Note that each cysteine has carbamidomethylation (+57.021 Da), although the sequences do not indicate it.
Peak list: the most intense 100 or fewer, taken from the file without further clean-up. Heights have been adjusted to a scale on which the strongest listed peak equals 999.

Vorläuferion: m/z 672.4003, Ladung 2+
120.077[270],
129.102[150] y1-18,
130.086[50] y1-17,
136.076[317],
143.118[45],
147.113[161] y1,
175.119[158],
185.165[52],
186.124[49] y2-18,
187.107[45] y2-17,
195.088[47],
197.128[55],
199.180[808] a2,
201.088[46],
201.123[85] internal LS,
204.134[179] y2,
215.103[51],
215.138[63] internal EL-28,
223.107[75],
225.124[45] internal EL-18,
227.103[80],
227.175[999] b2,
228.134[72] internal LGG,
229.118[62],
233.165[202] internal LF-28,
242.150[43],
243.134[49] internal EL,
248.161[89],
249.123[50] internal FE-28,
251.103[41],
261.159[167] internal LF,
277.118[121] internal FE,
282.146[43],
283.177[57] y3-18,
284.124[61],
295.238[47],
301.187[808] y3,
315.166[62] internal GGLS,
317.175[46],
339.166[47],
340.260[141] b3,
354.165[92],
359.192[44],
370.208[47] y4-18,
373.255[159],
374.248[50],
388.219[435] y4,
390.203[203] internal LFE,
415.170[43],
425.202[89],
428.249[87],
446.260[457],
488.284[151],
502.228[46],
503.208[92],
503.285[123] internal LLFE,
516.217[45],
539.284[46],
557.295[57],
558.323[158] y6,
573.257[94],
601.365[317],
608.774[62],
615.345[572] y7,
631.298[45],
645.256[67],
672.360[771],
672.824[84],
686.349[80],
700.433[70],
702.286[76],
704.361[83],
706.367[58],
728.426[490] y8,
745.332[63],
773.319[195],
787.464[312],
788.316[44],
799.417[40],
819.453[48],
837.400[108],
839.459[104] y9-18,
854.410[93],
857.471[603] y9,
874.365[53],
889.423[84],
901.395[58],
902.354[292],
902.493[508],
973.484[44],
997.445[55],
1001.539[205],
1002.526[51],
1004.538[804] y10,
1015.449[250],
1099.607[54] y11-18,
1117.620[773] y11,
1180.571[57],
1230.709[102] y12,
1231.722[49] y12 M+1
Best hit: ILLFELGGLSPGK - near certain, 99%
Modifications: none
Elemental formula: C64H106N14O17
Measured neutral mass: 1342.786 Da
Specificity: one end was not made by the enzyme
Order taken from the database: G8-L9

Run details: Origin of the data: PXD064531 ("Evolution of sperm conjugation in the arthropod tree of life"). Sample details: organism: Cuerna striata; material: spermatostyles (pooled from several males); extract: SDS-PAGE gel slice, in-gel tryptic digest; fraction: gel slice 2. Digestion protease: trypsin. Which instrument? Orbitrap Fusion Lumos.